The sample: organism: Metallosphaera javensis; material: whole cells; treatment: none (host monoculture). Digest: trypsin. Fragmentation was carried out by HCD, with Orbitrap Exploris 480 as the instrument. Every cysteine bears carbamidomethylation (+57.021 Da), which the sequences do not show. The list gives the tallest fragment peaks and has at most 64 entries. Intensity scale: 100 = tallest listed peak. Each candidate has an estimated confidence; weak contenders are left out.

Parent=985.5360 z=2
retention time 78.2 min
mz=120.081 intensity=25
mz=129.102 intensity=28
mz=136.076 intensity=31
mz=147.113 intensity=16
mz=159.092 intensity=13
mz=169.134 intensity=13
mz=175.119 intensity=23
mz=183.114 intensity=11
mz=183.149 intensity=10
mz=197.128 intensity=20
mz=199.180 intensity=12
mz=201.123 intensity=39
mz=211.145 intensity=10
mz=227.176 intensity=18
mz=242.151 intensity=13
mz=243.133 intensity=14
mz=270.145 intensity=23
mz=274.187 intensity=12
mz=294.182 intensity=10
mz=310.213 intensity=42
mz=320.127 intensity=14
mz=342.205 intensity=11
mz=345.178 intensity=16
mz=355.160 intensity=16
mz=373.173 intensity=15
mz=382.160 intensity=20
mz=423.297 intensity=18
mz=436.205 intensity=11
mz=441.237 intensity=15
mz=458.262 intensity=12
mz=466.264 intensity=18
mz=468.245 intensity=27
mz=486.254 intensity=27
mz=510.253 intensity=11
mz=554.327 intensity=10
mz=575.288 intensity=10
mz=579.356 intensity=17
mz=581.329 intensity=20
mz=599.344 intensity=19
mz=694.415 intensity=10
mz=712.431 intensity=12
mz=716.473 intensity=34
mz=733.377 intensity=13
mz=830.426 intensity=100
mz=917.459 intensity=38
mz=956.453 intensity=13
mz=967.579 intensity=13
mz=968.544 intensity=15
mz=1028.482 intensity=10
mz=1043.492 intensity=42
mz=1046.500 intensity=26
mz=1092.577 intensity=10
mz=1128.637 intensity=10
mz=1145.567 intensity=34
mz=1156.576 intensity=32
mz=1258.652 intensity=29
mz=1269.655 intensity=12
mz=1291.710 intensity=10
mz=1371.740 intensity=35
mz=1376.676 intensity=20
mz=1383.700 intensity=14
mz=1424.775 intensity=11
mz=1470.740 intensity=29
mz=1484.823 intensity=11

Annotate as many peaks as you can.
y1 147.11; y4 436.21; y7 733.38; y8 830.43; y9 917.46; y10 1046.50; y11 1145.57; y12 1258.65; y13 1371.74; y14 1484.82; b4 373.17; b5 486.25; b6 599.34; b7 712.43; y1-H2O 129.10; y10-H2O 1028.48; b4-H2O 355.16; b5-H2O 468.25; b6-H2O 581.33; b7-H2O 694.42; a4 345.18; a5 458.26; int(N[+0.9840]LL) 342.21; int(PPSID) 510.25

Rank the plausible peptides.
SGN[+0.9840]LLILLVESPPSIDSSK (probable, 95%)